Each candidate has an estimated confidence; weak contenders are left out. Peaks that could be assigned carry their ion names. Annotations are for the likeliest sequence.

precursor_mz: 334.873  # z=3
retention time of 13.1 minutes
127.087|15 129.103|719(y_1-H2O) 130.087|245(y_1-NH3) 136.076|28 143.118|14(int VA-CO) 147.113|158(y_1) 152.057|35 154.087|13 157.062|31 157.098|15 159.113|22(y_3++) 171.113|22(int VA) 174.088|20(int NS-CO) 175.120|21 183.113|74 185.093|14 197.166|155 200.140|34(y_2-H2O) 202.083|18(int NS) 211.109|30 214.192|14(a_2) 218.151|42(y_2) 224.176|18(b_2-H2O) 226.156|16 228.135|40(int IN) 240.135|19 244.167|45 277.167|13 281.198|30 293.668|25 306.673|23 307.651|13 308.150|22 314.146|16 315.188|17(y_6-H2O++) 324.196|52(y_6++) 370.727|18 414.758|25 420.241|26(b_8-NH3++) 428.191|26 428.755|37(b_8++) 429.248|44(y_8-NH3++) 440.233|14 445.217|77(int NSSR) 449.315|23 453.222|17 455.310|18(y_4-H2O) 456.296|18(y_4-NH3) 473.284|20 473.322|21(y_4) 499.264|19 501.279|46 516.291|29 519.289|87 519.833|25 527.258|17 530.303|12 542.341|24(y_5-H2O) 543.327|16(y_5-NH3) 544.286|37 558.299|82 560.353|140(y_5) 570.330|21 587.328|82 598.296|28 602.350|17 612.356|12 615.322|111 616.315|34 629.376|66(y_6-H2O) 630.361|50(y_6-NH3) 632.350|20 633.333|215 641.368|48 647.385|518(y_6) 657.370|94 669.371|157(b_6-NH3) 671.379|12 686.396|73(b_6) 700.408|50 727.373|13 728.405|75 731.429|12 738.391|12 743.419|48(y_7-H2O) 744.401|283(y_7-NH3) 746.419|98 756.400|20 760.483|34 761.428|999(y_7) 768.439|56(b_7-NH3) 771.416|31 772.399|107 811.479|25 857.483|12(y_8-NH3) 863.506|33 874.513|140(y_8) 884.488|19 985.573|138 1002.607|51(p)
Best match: KINSSRVAK, probability 0.99
Formula: C42H79N15O13; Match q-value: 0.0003; Source protein: 40S small subunit processome assembly factor 1 (FSAF1, Q8NDD1); Residues: 285-293; Taxon: Homo sapiens; Precursor neutral mass: 1001.597 Da

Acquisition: The biological material was derived from Homo sapiens. The sample: material: lung tumor tissue; clinical group: non-small cell lung carcinoma; extract: MHC class I immunoprecipitation (W6/32), eluted peptides. The analysis was done without digesting the sample with a protease. Instrument: orbitrap.